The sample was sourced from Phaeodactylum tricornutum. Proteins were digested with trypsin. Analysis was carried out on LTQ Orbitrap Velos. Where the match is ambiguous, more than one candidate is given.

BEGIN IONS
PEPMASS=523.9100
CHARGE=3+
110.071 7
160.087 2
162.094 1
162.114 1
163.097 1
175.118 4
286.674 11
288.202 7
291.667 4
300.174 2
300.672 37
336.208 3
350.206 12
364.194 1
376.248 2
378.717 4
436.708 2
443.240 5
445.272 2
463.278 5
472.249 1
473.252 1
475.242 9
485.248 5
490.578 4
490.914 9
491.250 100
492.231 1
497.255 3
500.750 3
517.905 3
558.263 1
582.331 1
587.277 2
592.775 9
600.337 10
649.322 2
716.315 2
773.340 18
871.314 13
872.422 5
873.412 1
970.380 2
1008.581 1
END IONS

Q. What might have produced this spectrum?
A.
1. (itraq8)-ASHVGEDDS(ph)IR - very strong, 99%

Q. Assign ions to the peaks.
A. 175.118 y(1), 288.202 y(2), 871.314 y(7), 970.380 y(8), 376.248 b(1), 463.278 b(2), 600.337 b(3), 300.672 b(3)++, 350.206 b(4)++, 378.717 b(5)++, 443.240 b(6)++, 500.750 b(7)++, 558.263 b(8)++, 472.249 y(4)-H3PO4, 587.277 y(5)-H3PO4, 716.315 y(6)-H3PO4, 773.340 y(7)-H3PO4, 436.708 y(8)-H3PO4++, 445.272 b(2)-H2O, 582.331 b(3)-H2O, 291.667 b(3)-H2O++, 592.775 b(9)-H3PO4++, 649.322 b(10)-H3PO4++, 491.250 parent-H3PO4+++, 517.905 parent-H2O+++, 110.071 imm. H

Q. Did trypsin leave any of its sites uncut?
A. No.

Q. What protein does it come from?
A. ZZ-type domain-containing protein (PHATRDRAFT_48252, B7G6H9), residues 114 to 124.